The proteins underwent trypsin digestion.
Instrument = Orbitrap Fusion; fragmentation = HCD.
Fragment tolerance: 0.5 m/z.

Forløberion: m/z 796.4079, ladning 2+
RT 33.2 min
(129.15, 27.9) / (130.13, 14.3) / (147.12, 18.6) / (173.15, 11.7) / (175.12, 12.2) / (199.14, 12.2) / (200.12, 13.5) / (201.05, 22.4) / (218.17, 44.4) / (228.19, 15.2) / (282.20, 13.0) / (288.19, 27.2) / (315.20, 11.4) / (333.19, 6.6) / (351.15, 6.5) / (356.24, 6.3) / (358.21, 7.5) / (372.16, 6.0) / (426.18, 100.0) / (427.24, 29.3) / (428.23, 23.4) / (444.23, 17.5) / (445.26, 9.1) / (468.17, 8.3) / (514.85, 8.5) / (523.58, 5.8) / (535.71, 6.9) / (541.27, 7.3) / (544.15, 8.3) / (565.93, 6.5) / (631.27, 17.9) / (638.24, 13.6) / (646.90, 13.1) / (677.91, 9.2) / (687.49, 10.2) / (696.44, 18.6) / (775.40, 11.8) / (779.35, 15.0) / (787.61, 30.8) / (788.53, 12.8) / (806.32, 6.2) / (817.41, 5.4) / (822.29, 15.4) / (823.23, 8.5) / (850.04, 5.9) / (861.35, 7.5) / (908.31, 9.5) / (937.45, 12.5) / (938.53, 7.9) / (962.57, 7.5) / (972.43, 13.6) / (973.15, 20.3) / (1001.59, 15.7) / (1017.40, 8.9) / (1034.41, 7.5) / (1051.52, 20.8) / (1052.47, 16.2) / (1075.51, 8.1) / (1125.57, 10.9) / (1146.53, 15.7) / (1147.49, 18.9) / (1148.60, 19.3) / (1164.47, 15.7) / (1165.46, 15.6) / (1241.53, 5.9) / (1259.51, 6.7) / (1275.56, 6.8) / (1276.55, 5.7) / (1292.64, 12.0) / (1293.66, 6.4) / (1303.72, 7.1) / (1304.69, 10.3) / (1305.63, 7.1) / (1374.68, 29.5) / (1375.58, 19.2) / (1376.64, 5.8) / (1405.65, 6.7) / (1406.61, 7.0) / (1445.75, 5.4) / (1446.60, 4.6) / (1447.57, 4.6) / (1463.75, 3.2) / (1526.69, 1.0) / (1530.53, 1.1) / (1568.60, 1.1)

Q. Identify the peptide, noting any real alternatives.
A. ISVQLNDGREFDAK
Estimated probability: 99%

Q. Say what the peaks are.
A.
  129.15 y1-H2O
  147.12 y1
  173.15 a2
  200.12 y2-H2O
  201.05 b2
  218.17 y2
  282.20 b3-H2O
  315.20 y3-H2O
  333.19 y3
  428.23 b4
  541.27 b5
  646.90 y11++
  696.44 y12++
  787.61 prec-H2O++
  822.29 y7
  823.23 y7 isotope
  937.45 y8
  938.53 y8 isotope
  1034.41 y9-NH3
  1051.52 y9
  1052.47 y9 isotope
  1146.53 y10-H2O
  1147.49 y10-NH3
  1164.47 y10
  1241.53 b11-H2O
  1259.51 b11
  1275.56 y11-NH3
  1276.55 y11-NH3 isotope
  1292.64 y11
  1293.66 y11 isotope
  1374.68 b12
  1375.58 b12 isotope
  1445.75 b13
  1446.60 b13 isotope

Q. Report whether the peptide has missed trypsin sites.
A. Count: 1. Location: after R9.

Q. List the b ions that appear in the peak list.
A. b2, b4, b5, b11, b12 and b13.

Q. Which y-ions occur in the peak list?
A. y1, y2, y3, y7, y8, y9, y10, y11 and y12.

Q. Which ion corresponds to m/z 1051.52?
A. The m/z 1051.52 peak is y9, meaning the last 9 residues (NDGREFDAK), charge 1+.